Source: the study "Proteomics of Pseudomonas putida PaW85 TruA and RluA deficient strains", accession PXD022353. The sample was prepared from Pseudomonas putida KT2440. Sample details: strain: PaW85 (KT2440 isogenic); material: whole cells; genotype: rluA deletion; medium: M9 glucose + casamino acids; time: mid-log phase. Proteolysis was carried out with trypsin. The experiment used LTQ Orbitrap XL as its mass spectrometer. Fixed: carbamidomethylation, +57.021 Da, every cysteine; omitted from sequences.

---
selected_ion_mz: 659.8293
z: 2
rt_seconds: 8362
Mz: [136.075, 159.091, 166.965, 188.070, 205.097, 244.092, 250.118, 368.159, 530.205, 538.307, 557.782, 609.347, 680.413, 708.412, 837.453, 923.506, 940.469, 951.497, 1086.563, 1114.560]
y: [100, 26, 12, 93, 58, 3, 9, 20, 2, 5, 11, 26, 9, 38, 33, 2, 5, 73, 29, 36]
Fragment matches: 136.075 [imm. Y], 951.497 [b_9], 205.097 [y_1], 708.412 [b_7], 1114.560 [b_10], 837.453 [b_8], 1086.563 [a_10], 159.091 [imm. W], 609.347 [b_6], 368.159 [y_2], 557.782 [b_10^2], 680.413 [a_7], 538.307 [b_5], 244.092 [internal-EN], 923.506 [a_9]
Candidates: {"RPGQVAVENYW": 0.99}
Modifications: none
Elemental formula: C60H87N17O17
Monoisotopic mass: 1317.6466 Da
Mass error: -1.9 ppm
Matched intensity: 79%
Bond coverage: 6 of 10
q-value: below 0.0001
Source protein: ferredoxin--NADP(+) reductase (fpr-II, Q88E22)
Organism: Pseudomonas putida
Residues whose order the peaks leave open: R1-V5